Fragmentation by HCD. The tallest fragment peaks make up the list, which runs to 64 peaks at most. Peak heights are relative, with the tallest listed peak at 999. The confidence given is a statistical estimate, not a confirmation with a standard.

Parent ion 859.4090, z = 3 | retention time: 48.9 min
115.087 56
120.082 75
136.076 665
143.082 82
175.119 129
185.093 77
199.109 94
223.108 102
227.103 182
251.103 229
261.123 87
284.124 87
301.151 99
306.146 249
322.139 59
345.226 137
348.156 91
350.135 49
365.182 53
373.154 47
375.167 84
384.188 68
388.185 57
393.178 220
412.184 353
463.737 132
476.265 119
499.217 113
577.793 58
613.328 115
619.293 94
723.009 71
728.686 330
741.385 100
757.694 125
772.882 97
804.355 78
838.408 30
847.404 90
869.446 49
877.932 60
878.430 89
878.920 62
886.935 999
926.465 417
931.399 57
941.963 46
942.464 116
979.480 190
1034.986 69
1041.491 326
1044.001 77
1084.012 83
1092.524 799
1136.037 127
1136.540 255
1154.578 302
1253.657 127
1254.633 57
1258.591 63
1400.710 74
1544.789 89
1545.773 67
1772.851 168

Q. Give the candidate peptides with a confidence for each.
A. AAYSPEGQPMGSFVLDGQQHMGIR [0.99]

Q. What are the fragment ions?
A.
115.087: a2
120.082: immonium F
136.076: immonium Y
143.082: b2
175.119: y1
185.093: internal-SP
199.109: internal-PE-CO
223.108: internal-YS-CO
227.103: internal-PE
251.103: internal-YS
284.124: internal-PEG
306.146: b3
322.139: internal-AYS
345.226: y3
348.156: internal-YSP
365.182: a4
373.154: internal-PMGS
375.167: b4-H2O
393.178: b4
412.184: internal-PEGQ
463.737: y8²⁺
476.265: y4
577.793: y10²⁺
613.328: y5
619.293: internal-PMGSFV
741.385: y6
757.694: y21³⁺
772.882: y14²⁺
804.355: b8
838.408: y15²⁺
869.446: y7
877.932: y16-H2O²⁺
878.430: y16-NH3²⁺
886.935: y16²⁺
926.465: y8
941.963: y17-H2O²⁺
979.480: y18²⁺
1034.986: y19-H2O²⁺
1041.491: y9
1044.001: y19²⁺
1084.012: y20-NH3²⁺
1092.524: y20²⁺
1136.037: y21²⁺
1136.540: y21²⁺+i
1154.578: y10
1253.657: y11
1400.710: y12
1772.851: y16